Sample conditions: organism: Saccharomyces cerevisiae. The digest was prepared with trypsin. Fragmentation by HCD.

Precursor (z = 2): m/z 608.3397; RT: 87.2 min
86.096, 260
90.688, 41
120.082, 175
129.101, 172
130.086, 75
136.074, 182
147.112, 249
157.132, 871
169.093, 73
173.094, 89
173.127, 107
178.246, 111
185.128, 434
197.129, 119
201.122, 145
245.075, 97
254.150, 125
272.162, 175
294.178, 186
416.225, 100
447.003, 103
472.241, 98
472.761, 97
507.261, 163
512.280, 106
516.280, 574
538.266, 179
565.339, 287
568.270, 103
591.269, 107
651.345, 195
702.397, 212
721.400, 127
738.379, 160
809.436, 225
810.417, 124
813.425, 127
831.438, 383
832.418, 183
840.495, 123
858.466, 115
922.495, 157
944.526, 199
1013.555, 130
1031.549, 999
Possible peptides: {"AISLEHTGIFK": "99%"}
Modified residues: none
Elemental formula: C56H90N14O16
Calculated monoisotopic mass: 1214.6659 Da
Error: -0.9 ppm
Explained intensity: 71%
Peptide ends: one end was not made by the enzyme
Identified fragments: 86.096 = imm(L/I), 120.082 = imm(F), 129.101 = y1-H2O, 130.086 = y1-NH3, 147.112 = y1, 157.132 = a2, 173.127 = int(IS-CO), 185.128 = b2, 201.122 = int(IS), 254.150 = b3-H2O, 272.162 = b3, 294.178 = y2, 416.225 = y7++, 472.761 = y8++, 516.280 = y9++, 565.339 = y5, 651.345 = b6, 702.397 = y6, 813.425 = y7-H2O, 831.438 = y7, 922.495 = b9, 944.526 = y8, 1013.555 = y9-H2O, 1031.549 = y9